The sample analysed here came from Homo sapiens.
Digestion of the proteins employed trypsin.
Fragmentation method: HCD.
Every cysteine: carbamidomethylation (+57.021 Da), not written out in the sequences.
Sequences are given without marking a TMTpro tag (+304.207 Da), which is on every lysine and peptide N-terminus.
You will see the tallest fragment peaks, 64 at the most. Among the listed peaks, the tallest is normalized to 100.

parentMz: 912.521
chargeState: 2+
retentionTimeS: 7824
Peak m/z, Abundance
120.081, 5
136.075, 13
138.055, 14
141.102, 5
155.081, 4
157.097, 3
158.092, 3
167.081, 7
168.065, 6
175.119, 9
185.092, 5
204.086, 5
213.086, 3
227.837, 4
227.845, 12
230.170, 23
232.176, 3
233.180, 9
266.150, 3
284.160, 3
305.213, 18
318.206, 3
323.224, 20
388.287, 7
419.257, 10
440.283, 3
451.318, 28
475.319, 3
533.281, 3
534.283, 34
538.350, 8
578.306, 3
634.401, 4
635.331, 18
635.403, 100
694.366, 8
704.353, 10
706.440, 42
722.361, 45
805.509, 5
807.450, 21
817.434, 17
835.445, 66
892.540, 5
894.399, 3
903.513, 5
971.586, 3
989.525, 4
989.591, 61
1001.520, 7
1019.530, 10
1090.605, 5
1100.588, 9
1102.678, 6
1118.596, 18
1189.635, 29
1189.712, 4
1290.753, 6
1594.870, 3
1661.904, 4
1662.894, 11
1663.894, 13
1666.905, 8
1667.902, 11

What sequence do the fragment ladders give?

The precursor, m/z 912.521 with charge state 2+, has neutral mass 1823.027 Da.

Start at 19.018 (water plus a proton) and follow the y series from the C-terminus:
y1 451.318: +432.300 = K(+304.21)
y2 538.350: +87.032 = S
y3 635.403: +97.053 = P
y4 706.440: +71.037 = A
y5 805.509: +99.069 = V
y6 892.540: +87.031 = S
y7 989.591: +97.051 = P
y8 1102.678: +113.087 = L/I
y9 1189.712: +87.034 = S
y10 1290.753: +101.041 = T
From the final y ion to the full peptide (MH+): 533.28 = maybe D + N, after taking off the terminal +304.21; order not shown

b ladder from the N-terminus, baseline proton = 1.007:
b1 419.257: +418.250 = N with the terminal +304.21
b2 534.283: +115.026 = D
b3 635.331: +101.048 = T
b4 722.361: +87.030 = S
b5 835.445: +113.084 = L/I
b7 1019.530: +184.085 = maybe P + S; order not shown
b8 1118.596: +99.066 = V
b9 1189.635: +71.039 = A
Spacing between the final b ion and MH+ minus water: 616.39 = a gap of unknown composition

The assignment is NDTSLPSVAPSK, and calculation gives its mass as 1823.029 Da. The steps do not tell L from I, so the letters chosen there are not shown by the ladders.

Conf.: 99%
Fragment matches:
ion	m/z
int. PS-CO	157.097
int. PS-H2O	167.081
int. PS	185.092
int. PSV-H2O	266.150
int. PSV	284.160
tag ion	305.213
b1+	419.257
y1+	451.318
b2+	534.283
y2+	538.350
b3+	635.331
y3+	635.403
a4+	694.366
b4-H2O+	704.353
y4+	706.440
b4+	722.361
y5+	805.509
a5+	807.450
b5-H2O+	817.434
b5+	835.445
y6+	892.540
prec-H2O++	903.513
y7-H2O+	971.586
y7+	989.591
b7-H2O+	1001.520
b7+	1019.530
a8+	1090.605
b8-H2O+	1100.588
y8+	1102.678
b8+	1118.596
b9+	1189.635
y9+	1189.712
y10+	1290.753